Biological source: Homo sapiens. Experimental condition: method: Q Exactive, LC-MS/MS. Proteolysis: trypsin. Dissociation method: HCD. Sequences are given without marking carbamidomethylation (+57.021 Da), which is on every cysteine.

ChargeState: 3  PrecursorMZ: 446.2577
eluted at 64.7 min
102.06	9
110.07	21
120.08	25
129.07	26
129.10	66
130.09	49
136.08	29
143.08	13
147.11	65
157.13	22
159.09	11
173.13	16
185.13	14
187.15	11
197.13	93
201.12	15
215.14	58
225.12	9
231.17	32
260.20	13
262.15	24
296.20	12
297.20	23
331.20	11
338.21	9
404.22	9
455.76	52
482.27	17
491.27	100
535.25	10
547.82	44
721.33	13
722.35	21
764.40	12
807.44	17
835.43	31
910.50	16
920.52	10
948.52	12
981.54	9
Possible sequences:
1) EILATERTYLK - almost certain
PTMs: none
Chemical formula: C60H101N15O19
Monoisotopic mass: 1335.7398 Da
Precursor mass error: +8.6 ppm
Explained intensity: 55%
Backbone bonds with an ion: 5 of 10
Organism: Homo sapiens
Order not fixed by the main ion series: E1-I2, T5-Y9
Peak labels:
102.06: a1
129.10: y1-H2O
130.09: y1-NH3
136.08: Y immonium
147.11: y1
157.13: internal LA-CO
185.13: internal LA
215.14: a2
225.12: b2-H2O
260.20: y2
338.21: b3-H2O
455.76: y7++
482.27: y8-H2O++
491.27: y8++
547.82: y9++
910.50: y7
981.54: y8